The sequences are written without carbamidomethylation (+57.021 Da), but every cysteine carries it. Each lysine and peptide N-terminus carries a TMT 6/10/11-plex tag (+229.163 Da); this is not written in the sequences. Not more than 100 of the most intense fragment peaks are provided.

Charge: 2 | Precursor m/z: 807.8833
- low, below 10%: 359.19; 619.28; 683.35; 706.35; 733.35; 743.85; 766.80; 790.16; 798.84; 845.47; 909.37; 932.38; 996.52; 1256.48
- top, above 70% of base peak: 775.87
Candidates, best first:
#1 EMESPECM[+15.9949]K (prob. 0.90)
Chemical formula: C60[13C]8H113N13[15N]2O23S3
Theoretical neutral mass: 1613.7505 Da
Mass error: +1.0 ppm
Source protein: tRNA-splicing endonuclease subunit Sen2 (TSEN2, Q8NCE0)
Neutral mass: 1613.752 Da
Order not shown by the fragments: E1-E3, P5-E6, C7-K9
Annotation:
b3 619.28
y3 683.35
b4 706.35
parent-H2O^2 798.84
y5 909.37
b6 932.38
y6 996.52

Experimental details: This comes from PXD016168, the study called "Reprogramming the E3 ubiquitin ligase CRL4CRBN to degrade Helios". The sample material stems from Homo sapiens. For digestion, trypsin was used. Mass spectrometer: Orbitrap Fusion Lumos. Fragmentation method: CID. Expect fragment mass errors of up to 0.5 m/z.